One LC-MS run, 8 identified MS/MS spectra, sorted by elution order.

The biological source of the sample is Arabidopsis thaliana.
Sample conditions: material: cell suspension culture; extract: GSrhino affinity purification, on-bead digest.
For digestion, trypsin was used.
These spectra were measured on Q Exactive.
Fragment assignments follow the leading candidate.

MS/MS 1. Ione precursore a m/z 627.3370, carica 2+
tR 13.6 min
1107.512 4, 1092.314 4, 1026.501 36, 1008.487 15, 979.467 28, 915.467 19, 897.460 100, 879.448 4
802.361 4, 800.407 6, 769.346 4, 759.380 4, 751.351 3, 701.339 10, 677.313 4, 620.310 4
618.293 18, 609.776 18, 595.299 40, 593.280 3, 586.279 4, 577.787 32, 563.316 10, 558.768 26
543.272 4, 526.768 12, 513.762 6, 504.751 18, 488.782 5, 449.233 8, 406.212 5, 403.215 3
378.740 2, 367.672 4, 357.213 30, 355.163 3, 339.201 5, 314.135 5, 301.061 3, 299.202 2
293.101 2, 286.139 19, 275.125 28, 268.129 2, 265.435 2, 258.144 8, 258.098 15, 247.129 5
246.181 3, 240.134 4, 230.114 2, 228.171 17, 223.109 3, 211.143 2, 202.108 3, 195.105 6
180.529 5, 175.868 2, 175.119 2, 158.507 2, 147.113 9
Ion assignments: y(1) 147.113; b(2)-NH3 211.143; b(2) 228.171; internal KE-H2O 240.134; internal KE 258.144; b(3)-H2O 339.201; b(3) 357.213; y(4) 406.212; y(9)^2 449.233; y(10)-H2O^2 504.751; y(5) 543.272; y(7) 701.339; y(8) 800.407; y(9)-H2O 879.448; y(9) 897.460; y(10)-H2O 1008.487; y(10) 1026.501
Call: VKEPVGTHGAMK - near certain, 99%
Mass error: -0.3 ppm; Neutral mass: 1252.659 Da

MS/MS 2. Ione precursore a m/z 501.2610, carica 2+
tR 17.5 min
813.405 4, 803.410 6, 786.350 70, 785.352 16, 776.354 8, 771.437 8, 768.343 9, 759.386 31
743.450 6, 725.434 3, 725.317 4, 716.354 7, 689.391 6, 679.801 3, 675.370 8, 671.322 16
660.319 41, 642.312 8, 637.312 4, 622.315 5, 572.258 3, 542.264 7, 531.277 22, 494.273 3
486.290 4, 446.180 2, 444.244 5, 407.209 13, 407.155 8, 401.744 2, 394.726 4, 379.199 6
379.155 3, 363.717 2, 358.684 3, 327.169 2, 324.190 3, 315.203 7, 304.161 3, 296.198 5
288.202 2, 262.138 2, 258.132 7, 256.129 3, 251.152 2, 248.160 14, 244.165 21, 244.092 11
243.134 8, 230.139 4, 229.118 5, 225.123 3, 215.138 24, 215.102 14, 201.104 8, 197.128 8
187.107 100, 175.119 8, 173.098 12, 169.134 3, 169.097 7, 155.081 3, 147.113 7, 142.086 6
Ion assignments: y(1) 147.113; a(2) 215.138; b(2)-H2O 225.123; b(2) 243.134; y(2) 244.165; y(3) 315.203; b(3)-H2O 324.190; y(4) 444.244; y(5) 531.277; y(6)-H2O 642.312; y(6) 660.319; y(7) 759.386
Call: ELVESEAPK - near certain, 99%
Mass error: -0.2 ppm; Neutral mass: 1000.507 Da

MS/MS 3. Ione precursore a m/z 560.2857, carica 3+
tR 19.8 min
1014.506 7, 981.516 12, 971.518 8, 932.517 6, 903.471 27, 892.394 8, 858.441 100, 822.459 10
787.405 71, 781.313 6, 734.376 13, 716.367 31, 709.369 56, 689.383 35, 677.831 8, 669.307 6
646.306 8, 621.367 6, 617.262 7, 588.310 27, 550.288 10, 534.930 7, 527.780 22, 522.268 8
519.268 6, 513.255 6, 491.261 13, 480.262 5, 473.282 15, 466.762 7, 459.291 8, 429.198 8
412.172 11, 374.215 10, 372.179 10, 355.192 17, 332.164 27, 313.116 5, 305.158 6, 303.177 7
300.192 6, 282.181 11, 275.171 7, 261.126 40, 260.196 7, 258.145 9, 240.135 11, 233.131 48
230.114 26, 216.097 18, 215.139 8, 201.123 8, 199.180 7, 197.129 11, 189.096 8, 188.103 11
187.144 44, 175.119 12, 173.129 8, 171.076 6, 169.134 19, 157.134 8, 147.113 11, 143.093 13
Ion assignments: y(1) 175.119; y(6)^2 355.192; b(7)^2 429.198; y(8)^2 480.262; y(4) 513.255; y(13)^3 522.268; y(11)^2 677.831; y(6) 709.369; y(12)^2 734.376; y(7) 822.459
Call: NPIEEHHLPVNSHR - very likely, 90%
Mass error: +1.0 ppm; Neutral mass: 1677.835 Da

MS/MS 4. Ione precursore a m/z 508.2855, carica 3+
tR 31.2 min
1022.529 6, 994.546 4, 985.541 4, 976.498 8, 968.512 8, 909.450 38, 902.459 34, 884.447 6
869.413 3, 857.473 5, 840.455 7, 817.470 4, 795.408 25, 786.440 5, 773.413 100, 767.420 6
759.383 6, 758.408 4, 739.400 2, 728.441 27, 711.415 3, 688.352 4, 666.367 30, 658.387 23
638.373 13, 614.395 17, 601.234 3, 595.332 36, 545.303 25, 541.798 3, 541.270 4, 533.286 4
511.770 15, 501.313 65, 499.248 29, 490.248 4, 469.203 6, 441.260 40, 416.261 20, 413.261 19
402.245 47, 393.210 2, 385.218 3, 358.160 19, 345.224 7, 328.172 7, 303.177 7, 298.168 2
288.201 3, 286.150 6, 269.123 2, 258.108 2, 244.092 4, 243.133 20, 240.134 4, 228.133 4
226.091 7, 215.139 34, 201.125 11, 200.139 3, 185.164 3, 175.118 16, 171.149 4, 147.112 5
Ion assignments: y(1) 175.118; internal NL-CO 200.139; internal NL 228.133; internal EN 244.092; internal GAE 258.108; y(2)-NH3 286.150; b(6)^2 298.168; y(2) 303.177; b(3) 328.172; y(3)-NH3 385.218; y(3) 402.245; a(4) 413.261; b(4) 441.260; internal PGAEN 469.203; y(4) 501.313; b(10)^2 511.770; y(10)-NH3^2 533.286; y(10)^2 541.798; b(6) 595.332; y(5) 614.395; a(7) 638.373; b(7) 666.367; y(6)-NH3 711.415; y(6) 728.441; b(8) 795.408; y(7)-NH3 840.455; y(7) 857.473; b(9) 909.450; y(9)-NH3 968.512; y(9) 985.541; a(10) 994.546; b(10) 1022.529
Call: RGNLPGAENLVVQR - near certain, 99%
Mass error: -1.9 ppm; Neutral mass: 1521.835 Da

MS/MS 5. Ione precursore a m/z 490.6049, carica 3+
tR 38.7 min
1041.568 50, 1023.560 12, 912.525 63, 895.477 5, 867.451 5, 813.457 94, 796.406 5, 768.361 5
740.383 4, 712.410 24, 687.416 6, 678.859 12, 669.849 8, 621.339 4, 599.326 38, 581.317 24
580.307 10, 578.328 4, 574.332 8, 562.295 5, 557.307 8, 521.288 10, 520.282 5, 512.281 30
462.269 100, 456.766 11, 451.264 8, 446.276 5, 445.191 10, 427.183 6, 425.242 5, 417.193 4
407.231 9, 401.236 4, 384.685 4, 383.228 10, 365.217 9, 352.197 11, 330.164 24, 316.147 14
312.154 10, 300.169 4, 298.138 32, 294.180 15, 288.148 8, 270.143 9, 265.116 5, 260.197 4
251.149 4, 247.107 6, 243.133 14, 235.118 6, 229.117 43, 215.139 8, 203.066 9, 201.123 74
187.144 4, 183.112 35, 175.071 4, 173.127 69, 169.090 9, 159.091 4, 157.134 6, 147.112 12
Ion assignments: y(1) 147.112; internal DS-CO 175.071; y(3)^2 183.112; internal TI-CO 187.144; a(2) 201.123; internal DS 203.066; internal TI 215.139; b(2) 229.117; internal HP 235.118; internal LE 243.133; internal IH 251.149; y(2) 294.180; b(3)-H2O 298.138; y(5)^2 300.169; internal SLE-H2O 312.154; b(3) 316.147; internal SLE 330.164; internal TIH 352.197; y(3) 365.217; y(7)^2 407.231; internal DSLE 445.191; internal VTIH 451.264; y(8)^2 456.766; y(4) 462.269; y(9)-H2O^2 512.281; y(9)^2 521.288; y(5) 599.326; y(11)^2 621.339; y(12)-H2O^2 669.849; y(12)^2 678.859; y(6) 712.410; b(7)-H2O 740.383; y(7) 813.457; y(8) 912.525; y(9)-H2O 1023.560; y(9) 1041.568
Call: LDSLEVTIHPAFK - near certain, 99%
Mass error: +0.2 ppm; Neutral mass: 1468.793 Da

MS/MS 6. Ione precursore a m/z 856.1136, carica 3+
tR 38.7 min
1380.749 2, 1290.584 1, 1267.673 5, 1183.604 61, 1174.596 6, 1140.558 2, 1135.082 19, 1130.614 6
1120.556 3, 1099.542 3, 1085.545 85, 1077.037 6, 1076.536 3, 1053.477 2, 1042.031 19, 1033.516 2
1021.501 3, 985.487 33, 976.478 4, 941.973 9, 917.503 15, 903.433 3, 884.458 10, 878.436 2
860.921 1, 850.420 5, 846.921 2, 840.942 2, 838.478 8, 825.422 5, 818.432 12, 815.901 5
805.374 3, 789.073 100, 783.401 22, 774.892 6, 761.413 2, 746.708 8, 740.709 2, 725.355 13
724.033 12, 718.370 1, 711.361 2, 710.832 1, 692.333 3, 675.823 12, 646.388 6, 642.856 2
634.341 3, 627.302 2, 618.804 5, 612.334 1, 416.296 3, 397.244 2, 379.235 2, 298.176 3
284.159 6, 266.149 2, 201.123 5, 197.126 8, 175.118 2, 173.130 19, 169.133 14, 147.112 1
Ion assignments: y(1) 147.112; internal PV-CO 169.133; a(2) 173.130; internal PV 197.126; b(2) 201.123; internal PVS-H2O 266.149; internal PVS 284.159; b(3) 298.176; b(4)-H2O 379.235; b(4) 397.244; y(3) 416.296; y(11)^2 634.341; y(5) 646.388; y(6) 761.413; y(7) 818.432; b(15)^2 825.422; y(14)^2 840.942; y(15)^2 884.458; y(8) 917.503; y(16)^2 941.973; y(17)-H2O^2 976.478; y(17)^2 985.487; y(18)-NH3^2 1033.516; y(18)^2 1042.031; y(19)-H2O^2 1076.536; y(19)-NH3^2 1077.037; y(19)^2 1085.545; y(10) 1130.614; y(20)^2 1135.082; y(21)-H2O^2 1174.596; y(21)^2 1183.604; y(11) 1267.673; y(12) 1380.749
Call: SLPVSLSDSHYLHNVVGDTEIRK - near certain, 99%
Mass error: +0.1 ppm; Neutral mass: 2565.319 Da

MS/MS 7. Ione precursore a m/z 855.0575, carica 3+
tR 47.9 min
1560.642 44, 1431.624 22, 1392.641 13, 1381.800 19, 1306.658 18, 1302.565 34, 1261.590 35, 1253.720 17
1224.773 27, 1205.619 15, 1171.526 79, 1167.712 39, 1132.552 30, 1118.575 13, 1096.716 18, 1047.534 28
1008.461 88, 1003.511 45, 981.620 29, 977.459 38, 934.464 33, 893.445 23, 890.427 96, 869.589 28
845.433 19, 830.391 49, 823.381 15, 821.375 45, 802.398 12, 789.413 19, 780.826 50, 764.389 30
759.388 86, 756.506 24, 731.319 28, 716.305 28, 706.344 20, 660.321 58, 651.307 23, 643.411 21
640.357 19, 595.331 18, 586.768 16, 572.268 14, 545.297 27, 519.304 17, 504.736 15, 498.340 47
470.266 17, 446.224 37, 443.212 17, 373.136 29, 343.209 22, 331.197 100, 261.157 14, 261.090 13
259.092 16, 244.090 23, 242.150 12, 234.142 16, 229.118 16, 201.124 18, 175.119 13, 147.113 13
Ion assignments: y(1) 147.113; internal DI-CO 201.124; internal DI 229.118; y(2) 234.142; internal EE 259.092; internal ME 261.090; y(3) 331.197; y(4) 446.224; b(9)^2 504.736; y(5) 545.297; b(6) 651.307; y(6) 660.321; b(12)^2 716.305; y(7) 759.388; b(7) 764.389; b(13)^2 780.826; y(8) 890.427; b(8) 893.445; y(9) 1003.511; b(9) 1008.461; y(10) 1132.552; b(10) 1171.526; y(11) 1261.590; b(11) 1302.565; y(12) 1392.641; b(12) 1431.624; b(13) 1560.642
Call: LHGDIDLEDYMEELMVDVDPSK - near certain, 99%
Mass error: +0.0 ppm; Neutral mass: 2562.151 Da

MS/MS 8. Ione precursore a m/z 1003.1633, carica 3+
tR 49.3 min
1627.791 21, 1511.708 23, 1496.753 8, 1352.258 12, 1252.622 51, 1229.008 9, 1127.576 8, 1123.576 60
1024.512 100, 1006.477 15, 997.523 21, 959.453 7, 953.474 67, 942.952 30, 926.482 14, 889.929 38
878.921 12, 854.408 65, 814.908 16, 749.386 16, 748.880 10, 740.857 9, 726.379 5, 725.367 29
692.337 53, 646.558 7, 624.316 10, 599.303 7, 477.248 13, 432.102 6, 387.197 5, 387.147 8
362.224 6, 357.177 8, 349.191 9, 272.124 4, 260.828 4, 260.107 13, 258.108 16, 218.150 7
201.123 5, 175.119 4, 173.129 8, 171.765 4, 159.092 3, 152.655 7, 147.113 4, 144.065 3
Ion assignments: y(1) 147.113; y(2)-NH3 201.123; y(2) 218.150; internal EQ 258.108; internal MQ 260.107; internal AEA 272.124; y(3) 349.191; internal QEV 357.177; internal EEQ 387.147; y(5) 477.248; b(11)^2 599.303; y(6) 624.316; b(13)^2 692.337; y(7) 725.367; b(14)^2 748.880; b(14)^2 13C 749.386; y(8) 854.408; b(8) 926.482; b(17)^2 942.952; y(9) 953.474; b(9) 997.523; y(10) 1024.512; y(11) 1123.576; y(12) 1252.622; b(14) 1496.753; y(14) 1511.708; b(15) 1627.791
Call: IKEEQGQIAEAADLMQEVAVETFGAMAK - near certain, 99%
Mass error: +0.1 ppm; Neutral mass: 3006.468 Da